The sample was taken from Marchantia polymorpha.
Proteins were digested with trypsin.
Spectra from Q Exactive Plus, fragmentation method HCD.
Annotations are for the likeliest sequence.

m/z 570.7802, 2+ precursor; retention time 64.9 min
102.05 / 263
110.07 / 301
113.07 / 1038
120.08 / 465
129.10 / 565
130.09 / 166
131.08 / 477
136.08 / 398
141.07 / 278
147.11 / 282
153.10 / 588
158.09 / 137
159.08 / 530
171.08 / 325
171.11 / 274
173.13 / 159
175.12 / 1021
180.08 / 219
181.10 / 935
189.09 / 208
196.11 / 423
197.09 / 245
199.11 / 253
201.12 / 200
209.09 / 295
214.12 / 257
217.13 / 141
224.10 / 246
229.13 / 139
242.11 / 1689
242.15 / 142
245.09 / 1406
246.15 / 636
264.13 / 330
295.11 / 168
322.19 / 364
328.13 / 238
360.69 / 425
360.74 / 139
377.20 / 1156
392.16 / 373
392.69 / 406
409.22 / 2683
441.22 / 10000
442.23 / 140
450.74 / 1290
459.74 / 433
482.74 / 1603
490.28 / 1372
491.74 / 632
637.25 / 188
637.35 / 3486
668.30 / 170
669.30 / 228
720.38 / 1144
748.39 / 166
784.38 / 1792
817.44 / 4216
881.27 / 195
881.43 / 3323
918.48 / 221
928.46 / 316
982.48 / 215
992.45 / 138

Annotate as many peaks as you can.
120.08 imm F, 131.08 a2, 141.07 b2-H2O, 158.09 y1-NH3, 159.08 b2, 171.08 int ST-H2O, 171.11 int TP-CO, 175.12 y1, 181.10 int TP-H2O, 189.09 int ST, 199.11 int TP, 229.13 y2-NH3, 242.11 b3-H2O, 245.09 int PM[+15.9949], 246.15 y2, 295.11 int M[+15.9949]F, 360.69 y6-CH4SO++, 377.20 y3, 392.16 int PM[+15.9949]F, 392.69 y6++, 409.22 y7-CH4SO++, 441.22 y7++, 459.74 y8-CH4SO++, 482.74 y8-H2O++, 490.28 y4, 491.74 y8++, 637.35 y5, 720.38 y6-CH4SO, 784.38 y6, 817.44 y7-CH4SO, 881.43 y7, 918.48 y8-CH4SO, 982.48 y8

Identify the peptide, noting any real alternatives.
ASTPM[+15.9949]FLMAR [confident]

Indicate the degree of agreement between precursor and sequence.
Calculation gives m/z 570.7806, hence an error of -0.8 ppm.

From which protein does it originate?
Asparagine synthetase [glutamine-hydrolyzing] (AXG93_1154s1970, A0A176WT12), residues 377 to 386; number of other genes with the same peptide: 1.

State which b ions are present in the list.
b2.

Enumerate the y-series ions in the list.
y1, y2, y3, y4, y5, y6, y7 and y8.